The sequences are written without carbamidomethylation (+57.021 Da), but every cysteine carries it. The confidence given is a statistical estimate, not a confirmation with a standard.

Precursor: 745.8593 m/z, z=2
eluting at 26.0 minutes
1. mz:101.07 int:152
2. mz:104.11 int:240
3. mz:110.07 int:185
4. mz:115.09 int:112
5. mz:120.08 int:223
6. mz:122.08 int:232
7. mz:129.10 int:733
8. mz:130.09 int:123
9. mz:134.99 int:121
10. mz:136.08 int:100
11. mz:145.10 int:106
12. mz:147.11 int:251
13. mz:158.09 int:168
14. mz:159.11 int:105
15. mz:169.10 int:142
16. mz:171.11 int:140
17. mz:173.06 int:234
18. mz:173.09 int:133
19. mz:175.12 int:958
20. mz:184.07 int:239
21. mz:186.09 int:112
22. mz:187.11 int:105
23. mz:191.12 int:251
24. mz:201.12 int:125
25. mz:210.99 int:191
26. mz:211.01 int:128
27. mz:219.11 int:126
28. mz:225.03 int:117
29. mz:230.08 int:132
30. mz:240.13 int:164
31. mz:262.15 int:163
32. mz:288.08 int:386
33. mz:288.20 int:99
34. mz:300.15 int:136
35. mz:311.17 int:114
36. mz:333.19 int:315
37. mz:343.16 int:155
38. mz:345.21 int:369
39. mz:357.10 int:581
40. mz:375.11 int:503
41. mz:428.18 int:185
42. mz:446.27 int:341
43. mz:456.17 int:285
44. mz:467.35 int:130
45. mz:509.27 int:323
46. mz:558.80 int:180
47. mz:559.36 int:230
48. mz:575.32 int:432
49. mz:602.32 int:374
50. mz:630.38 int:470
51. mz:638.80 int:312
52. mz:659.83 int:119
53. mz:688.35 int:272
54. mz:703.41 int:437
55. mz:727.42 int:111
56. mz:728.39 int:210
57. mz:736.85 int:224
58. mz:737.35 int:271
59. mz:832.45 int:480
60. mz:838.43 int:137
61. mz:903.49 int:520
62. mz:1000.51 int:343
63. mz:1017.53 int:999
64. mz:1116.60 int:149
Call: DGDSVNAEKEIASR
Confidence in the match: high
Formula: C59H99N19O26 | Calculated mass: 1489.7009 Da | Precursor error: +2.1 ppm | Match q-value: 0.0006 | Observed mass: 1489.704 Da
Interpreted peaks: 158.09: y1-17, 159.11: int SV-28, 169.10: int SV-18, 173.06: b2, 175.12: y1, 186.09: int NA, 187.11: int SV, 262.15: y2, 288.08: b3, 333.19: y3, 357.10: b4-18, 375.11: b4, 446.27: y4, 456.17: b5-18, 509.27: y9^2, 558.80: y10^2, 575.32: y5, 602.32: y11^2, 659.83: y12^2, 688.35: y13^2, 703.41: y6, 736.85: p-18^2, 737.35: p-17^2, 832.45: y7, 903.49: y8, 1000.51: y9-17, 1017.53: y9, 1116.60: y10

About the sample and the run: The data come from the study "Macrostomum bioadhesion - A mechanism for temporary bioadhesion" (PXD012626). The sample comes from Macrostomum lignano. Cleavage enzyme: trypsin. Instrument: Q Exactive (fragmentation by HCD).